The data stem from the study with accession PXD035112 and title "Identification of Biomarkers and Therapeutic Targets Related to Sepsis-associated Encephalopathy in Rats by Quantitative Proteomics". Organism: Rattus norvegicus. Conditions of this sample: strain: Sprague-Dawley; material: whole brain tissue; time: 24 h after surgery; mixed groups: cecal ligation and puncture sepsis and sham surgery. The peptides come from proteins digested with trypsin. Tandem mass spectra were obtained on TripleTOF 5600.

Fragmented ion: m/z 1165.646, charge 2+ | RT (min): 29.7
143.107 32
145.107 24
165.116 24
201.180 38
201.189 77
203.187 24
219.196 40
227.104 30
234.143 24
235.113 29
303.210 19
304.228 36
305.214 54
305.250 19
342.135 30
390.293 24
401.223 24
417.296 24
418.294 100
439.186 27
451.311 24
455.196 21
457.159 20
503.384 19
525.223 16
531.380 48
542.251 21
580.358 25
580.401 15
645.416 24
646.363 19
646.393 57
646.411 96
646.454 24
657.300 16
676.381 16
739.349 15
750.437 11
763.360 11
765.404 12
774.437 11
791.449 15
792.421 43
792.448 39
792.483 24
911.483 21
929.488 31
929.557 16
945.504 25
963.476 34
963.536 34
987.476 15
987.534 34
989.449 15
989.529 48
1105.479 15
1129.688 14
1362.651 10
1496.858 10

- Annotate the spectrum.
  451.31 y1 | 580.36 y2 | 792.45 y4 | 929.49 y5 | 418.29 b1 | 531.38 b2 | 646.41 b3 | 987.53 b6 | 774.44 y4-H2O | 911.48 y5-H2O | 503.38 a2 | 457.16 int(DPED) | 305.21 whole tag

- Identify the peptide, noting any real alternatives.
  (itraq8)-LLDPEDISVDHPDEK(itraq8) [confident, 99%]

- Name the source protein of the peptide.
  Spectrin beta chain (Sptbn1, A6JQC5), residues 250 to 264.

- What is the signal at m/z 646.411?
  m/z 646.411 corresponds to b3, i.e. the first 3 residues (LLD), charge 1+.

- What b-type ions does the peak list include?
  b1, b2, b3 and b6.

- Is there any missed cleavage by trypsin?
  Zero missed sites.